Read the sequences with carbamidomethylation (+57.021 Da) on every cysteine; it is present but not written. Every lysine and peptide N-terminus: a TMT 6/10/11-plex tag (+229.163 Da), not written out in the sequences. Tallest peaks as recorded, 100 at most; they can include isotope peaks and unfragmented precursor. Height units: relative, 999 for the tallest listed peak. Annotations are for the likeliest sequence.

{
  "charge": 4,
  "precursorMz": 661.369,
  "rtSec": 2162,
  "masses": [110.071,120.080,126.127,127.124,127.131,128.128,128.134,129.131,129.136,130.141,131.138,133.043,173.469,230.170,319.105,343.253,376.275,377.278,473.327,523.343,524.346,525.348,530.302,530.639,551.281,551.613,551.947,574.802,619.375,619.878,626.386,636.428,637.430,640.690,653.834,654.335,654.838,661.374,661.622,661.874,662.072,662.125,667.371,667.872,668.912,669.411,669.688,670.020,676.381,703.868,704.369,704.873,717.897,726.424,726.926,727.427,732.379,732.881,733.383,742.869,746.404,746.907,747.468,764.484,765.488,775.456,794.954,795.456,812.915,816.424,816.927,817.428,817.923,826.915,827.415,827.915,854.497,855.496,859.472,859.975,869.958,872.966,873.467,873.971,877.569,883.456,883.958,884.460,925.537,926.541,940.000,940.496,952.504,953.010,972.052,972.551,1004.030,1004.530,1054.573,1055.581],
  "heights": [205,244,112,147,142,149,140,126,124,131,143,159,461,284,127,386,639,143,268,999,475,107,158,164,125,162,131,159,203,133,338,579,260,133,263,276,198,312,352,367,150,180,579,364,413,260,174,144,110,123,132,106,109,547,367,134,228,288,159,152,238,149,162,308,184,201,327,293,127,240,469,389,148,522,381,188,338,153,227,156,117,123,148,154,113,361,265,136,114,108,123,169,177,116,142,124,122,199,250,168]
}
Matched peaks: no assignments
Top candidate: not identified
Measured neutral mass: 2641.447 Da

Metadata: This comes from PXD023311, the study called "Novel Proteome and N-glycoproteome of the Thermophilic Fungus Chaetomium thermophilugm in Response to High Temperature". The specimen is from Thermochaetoides thermophila. Experimental condition: strain: CGMCC 3.17990; material: mycelium; medium: CCM medium; time: 3 days growth; temperature: 30, 50 and 55 °C mixed in one TMT set; fraction: 18. Proteolytic enzyme: trypsin. Mass spectrometer: Q Exactive Plus. Fragmentation method: HCD.